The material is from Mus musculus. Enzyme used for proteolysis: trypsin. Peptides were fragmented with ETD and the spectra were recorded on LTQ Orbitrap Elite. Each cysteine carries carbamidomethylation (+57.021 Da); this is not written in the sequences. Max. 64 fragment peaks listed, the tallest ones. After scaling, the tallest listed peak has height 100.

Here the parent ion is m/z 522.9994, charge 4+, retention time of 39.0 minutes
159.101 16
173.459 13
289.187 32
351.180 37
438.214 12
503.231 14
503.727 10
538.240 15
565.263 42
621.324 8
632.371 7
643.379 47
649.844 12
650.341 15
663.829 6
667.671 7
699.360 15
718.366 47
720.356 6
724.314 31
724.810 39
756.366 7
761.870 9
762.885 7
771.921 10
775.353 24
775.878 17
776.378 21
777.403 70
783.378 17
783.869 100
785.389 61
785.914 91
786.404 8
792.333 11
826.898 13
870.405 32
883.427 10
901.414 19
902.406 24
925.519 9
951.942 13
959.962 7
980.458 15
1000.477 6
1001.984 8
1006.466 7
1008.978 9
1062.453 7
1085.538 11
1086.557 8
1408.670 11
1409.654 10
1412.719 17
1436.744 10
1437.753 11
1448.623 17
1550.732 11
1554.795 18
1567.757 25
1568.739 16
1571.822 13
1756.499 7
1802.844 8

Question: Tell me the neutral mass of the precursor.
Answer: 2087.968 Da, obtained as 4 × (m/z − 1.00728).

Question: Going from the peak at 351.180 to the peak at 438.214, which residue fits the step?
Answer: A gap of 87.034 fits serine (S), residue mass 87.032.

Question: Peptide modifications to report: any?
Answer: No, none to report.

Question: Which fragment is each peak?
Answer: 351.18 is z3, 438.21 is z4, 792.33 is z7, 503.23 is z9 2+, 724.31 is z13 2+, 901.41 is z17 2+, 289.19 is c3, 643.38 is c7, 925.52 is c10, 1085.54 is c11, 621.32 is c12 2+, 649.84 is c13 2+, 718.37 is c14 2+, 826.90 is c16 2+, 870.41 is c17 2+, 951.94 is c18 2+, 980.46 is c19 2+, 1006.47 is z9+H, 1448.62 is z13+H, 650.34 is c13 2+ isotope, 724.81 is z13 2+ isotope

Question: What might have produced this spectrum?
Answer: ATVTPGVQPGCRGHCGSYGK 0.99